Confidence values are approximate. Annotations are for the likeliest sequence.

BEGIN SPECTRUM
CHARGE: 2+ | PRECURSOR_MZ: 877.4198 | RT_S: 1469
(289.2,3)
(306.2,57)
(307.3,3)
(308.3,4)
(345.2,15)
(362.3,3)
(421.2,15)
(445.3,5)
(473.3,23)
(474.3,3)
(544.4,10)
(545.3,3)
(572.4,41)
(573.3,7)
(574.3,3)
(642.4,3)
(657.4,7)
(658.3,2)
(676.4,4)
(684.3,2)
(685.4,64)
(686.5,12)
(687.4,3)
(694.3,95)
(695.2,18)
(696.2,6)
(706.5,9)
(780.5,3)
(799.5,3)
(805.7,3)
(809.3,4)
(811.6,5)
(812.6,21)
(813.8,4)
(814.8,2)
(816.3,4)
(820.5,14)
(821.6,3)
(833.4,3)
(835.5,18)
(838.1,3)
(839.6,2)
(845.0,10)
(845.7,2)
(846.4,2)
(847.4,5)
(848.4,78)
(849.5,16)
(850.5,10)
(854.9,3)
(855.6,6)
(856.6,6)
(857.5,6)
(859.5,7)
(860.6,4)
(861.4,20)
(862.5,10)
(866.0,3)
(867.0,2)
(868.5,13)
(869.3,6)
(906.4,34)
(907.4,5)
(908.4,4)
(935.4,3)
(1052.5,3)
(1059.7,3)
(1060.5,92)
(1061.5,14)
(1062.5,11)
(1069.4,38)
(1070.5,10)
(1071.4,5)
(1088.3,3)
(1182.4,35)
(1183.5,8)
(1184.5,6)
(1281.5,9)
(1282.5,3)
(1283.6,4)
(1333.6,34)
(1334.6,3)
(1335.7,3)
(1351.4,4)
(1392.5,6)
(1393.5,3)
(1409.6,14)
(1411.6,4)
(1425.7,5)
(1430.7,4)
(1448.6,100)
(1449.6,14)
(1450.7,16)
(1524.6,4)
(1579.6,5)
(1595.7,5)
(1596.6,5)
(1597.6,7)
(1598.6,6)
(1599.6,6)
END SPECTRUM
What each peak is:
y2: 306.2
y3: 421.2
y6: 694.3
y7: 809.3
y8: 906.4
y9: 1069.4
y10: 1182.4
y11: 1281.5
y12: 1409.6
b1: 345.2
b2: 473.3
b3: 572.4
b4: 685.4
b5: 848.4
b7: 1060.5
b10: 1333.6
b11: 1448.6
b12: 1579.6
y2-NH3: 289.2
y12-NH3: 1392.5
b11-H2O: 1430.7
a2: 445.3
a3: 544.4
a4: 657.4
a5: 820.5
precursor-H2O++: 868.5
b2 M+1: 474.3
b3 M+1: 573.3
b4 M+1: 686.5
y6 M+1: 695.2
b5 M+1: 849.5
y8 M+1: 907.4
b7 M+1: 1061.5
y9 M+1: 1070.5
y10 M+1: 1183.5
y11 M+1: 1282.5
b10 M+1: 1334.6
y12-NH3 M+1: 1393.5
b11 M+1: 1449.6
Likeliest peptide: [+229.1629]-DQVIYPDSADDMR
Reliability: confident
Modified residues: a TMT 6/10/11-plex tag on the N-terminus
Formula: C71[13C]4H117N18[15N]O27S
Calculated mass: 1752.8192 Da
Explained intensity: 74%
Bond coverage: 10 of 12
Measured neutral mass: 1752.825 Da
Stretches of unproven order: S8-D10

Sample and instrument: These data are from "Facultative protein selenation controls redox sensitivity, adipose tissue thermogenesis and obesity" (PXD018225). Sample origin: Mus musculus. Cleaved with trypsin. How were the spectra acquired? On LTQ Orbitrap Velos, using CID. Fragment tolerance: 0.5 m/z.